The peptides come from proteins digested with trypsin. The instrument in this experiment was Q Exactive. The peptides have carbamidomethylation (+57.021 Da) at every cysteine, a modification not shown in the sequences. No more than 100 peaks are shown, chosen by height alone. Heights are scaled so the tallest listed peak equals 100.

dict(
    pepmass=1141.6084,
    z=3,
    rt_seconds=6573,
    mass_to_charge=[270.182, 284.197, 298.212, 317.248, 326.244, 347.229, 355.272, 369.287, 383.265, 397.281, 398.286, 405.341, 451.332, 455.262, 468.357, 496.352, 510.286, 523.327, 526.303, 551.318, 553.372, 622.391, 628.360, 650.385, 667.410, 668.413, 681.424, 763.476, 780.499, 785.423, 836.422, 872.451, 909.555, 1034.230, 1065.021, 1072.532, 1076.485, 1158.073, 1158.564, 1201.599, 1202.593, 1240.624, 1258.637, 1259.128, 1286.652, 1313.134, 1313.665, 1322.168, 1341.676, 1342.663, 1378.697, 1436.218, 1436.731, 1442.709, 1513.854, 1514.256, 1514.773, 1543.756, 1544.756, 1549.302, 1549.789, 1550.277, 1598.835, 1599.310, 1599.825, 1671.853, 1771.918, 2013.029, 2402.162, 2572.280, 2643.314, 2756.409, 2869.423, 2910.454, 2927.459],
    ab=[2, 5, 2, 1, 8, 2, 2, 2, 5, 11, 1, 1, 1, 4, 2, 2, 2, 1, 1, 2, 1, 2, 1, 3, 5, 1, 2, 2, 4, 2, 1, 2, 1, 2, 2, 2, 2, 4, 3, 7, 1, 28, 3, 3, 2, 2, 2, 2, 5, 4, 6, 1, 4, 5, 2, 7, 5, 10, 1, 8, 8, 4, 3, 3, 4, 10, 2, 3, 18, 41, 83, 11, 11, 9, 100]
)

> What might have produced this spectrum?
1. ILVAVGNIAGISSVDDQVKTTTPAAESQFYTVK, 0.99

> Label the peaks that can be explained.
2927.459 [y28], 2643.314 [y25], 2572.280 [y24], 1240.624 [y11], 2402.162 [y22], 397.281 [b4], 2756.409 [y26], 1543.756 [y14], 1671.853 [y15], 2910.454 [y28-NH3], 326.244 [b3], 1549.302 [y30++], 1201.599 [y22++], 1378.697 [y26++], 284.197 [internal-LVA], 1341.676 [y12], 383.265 [internal-LVAV], 1442.709 [y13], 667.410 [b7], 780.499 [b8], 1158.073 [y21++], 650.385 [b7-NH3], 1598.835 [y31++], 369.287 [a4], 1322.168 [y25++], 1286.652 [y24++], 496.352 [b5], 872.451 [y7], 763.476 [b8-NH3], 1313.665 [y25-NH3++], 1072.532 [y9], 1065.021 [y19++], 1313.134 [y25-H2O++], 347.229 [y3], 270.182 [internal-VAV], 510.286 [y4], 785.423 [y6], 468.357 [a5], 553.372 [b6], 836.422 [y15++], 398.286 [b4 iso1], 1544.756 [y14 iso1], 668.413 [b7 iso1]

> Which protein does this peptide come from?
Potassium binding protein Kbp (ygaU, A0A0F6B5J6, Salmonella typhimurium), residues 70 to 102; it is shared, with other genes numbering 4.

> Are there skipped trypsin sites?
1 found, after K19.